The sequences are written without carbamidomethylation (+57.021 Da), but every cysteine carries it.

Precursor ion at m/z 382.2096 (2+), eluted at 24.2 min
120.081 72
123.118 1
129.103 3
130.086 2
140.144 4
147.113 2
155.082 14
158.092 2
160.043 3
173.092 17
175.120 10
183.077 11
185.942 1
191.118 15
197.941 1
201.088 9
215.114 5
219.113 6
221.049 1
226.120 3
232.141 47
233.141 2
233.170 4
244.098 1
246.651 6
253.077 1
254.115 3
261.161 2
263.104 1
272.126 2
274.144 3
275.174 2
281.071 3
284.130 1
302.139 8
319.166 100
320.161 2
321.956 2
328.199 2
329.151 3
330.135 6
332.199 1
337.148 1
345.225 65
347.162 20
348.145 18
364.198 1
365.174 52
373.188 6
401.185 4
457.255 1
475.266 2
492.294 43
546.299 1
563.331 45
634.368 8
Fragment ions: 175.120 y1; 232.141 y2; 345.225 y3; 492.294 y4; 246.651 y4(2+); 563.331 y5; 634.368 y6; 201.088 b2; 272.126 b3; 158.092 y1-17; 215.114 y2-17; 328.199 y3-17; 475.266 y4-17; 546.299 y5-17; 183.077 b2-18; 254.115 b3-18; 401.185 b4-18; 173.092 a2; 191.118 internal-AF-28; 219.113 internal-AF; 261.161 internal-FL; 332.199 internal-AFL; 120.081 Imm-F
Top candidate: EAAFLGR 0.99
Modifications: none; Formula: C34H54N10O10; Theoretical neutral mass: 762.4024 Da; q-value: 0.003; Measured neutral mass: 762.405 Da; Stretches of unproven order: none

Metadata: Cleaved with trypsin. The mass spectrometer used was LTQ Orbitrap Elite, with HCD as the fragmentation method.